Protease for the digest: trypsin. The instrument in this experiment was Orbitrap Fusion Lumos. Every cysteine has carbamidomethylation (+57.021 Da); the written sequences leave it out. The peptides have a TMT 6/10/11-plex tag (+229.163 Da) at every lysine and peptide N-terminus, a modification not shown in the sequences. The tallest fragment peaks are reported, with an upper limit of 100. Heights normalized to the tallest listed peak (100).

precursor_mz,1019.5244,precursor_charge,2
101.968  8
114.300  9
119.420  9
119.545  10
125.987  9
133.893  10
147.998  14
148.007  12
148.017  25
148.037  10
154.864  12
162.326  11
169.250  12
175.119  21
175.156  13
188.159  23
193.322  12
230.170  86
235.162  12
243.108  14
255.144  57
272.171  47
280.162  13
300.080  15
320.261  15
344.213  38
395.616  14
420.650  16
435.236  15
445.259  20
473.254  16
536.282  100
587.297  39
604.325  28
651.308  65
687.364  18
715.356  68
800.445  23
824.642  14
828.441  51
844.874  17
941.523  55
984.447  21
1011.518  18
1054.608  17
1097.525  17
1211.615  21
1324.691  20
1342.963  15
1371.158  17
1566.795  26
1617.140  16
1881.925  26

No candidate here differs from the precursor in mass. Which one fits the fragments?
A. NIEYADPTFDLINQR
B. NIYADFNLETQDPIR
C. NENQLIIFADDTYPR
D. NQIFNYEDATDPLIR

C. b and y ions matched: 2 for A, 2 for B, 14 for C and 3 for D.

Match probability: 99%
Marked peaks:
m/z 175.119: y1
m/z 230.170: tag ion
m/z 243.108: internal NQ
m/z 255.144: y2-NH3
m/z 272.171: y2
m/z 344.213: b1
m/z 435.236: y3
m/z 445.259: a2
m/z 473.254: b2
m/z 536.282: y4
m/z 587.297: b3
m/z 651.308: y5
m/z 687.364: a4
m/z 715.356: b4
m/z 800.445: a5
m/z 828.441: b5
m/z 941.523: b6
m/z 984.447: y8
m/z 1054.608: b7
m/z 1097.525: y9